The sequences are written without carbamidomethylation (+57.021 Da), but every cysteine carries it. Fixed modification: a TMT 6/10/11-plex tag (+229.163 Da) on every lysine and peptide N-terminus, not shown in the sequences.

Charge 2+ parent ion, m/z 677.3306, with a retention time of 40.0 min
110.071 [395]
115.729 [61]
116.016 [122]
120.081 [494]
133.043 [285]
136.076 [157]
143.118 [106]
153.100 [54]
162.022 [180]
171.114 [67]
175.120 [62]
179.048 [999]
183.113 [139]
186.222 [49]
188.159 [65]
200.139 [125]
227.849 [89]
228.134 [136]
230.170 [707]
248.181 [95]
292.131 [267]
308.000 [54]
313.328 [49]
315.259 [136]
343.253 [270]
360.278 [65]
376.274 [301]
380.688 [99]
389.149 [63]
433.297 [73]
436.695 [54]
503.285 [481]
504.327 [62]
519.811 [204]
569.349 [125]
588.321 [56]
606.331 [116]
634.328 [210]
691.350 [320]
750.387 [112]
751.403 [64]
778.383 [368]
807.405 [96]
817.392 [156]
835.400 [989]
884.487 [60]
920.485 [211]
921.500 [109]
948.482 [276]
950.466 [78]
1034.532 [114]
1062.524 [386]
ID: LCMGSGLNLC
Conf.: very strong
Mods: only the fixed ones | Formula: C52[13C]4H97N14[15N]O17S3 | Monoisotopic mass: 1352.6454 Da | Share of listed intensity explained: 67% | Bonds covered: 9 of 9 | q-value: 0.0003 | Protein: Serotransferrin (TF, P02787) | Protein positions: 516-525 | Species: Homo sapiens | Termini: one end was not made by the enzyme
Interpreted peaks: 133.043 (immonium C(cam)), 143.118 (GL-CO internal), 171.114 (GL internal), 179.048 (y1), 200.139 (LN-CO internal), 228.134 (LN internal), 230.170 (intact tag), 292.131 (y2), 315.259 (a1), 343.253 (b1), 389.149 (y3-NH3), 503.285 (b2), 606.331 (a3), 634.328 (b3), 691.350 (b4), 750.387 (a5), 778.383 (b5), 807.405 (a6), 817.392 (b6-H2O), 835.400 (b6), 920.485 (a7), 948.482 (b7), 1034.532 (a8), 1062.524 (b8)

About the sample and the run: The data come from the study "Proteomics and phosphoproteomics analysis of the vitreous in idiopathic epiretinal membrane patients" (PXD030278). Species of origin: Homo sapiens. Recorded for this sample: material: vitreous humor. enzyme=trypsin. Note that the data were acquired on Orbitrap Exploris 480 with HCD fragmentation.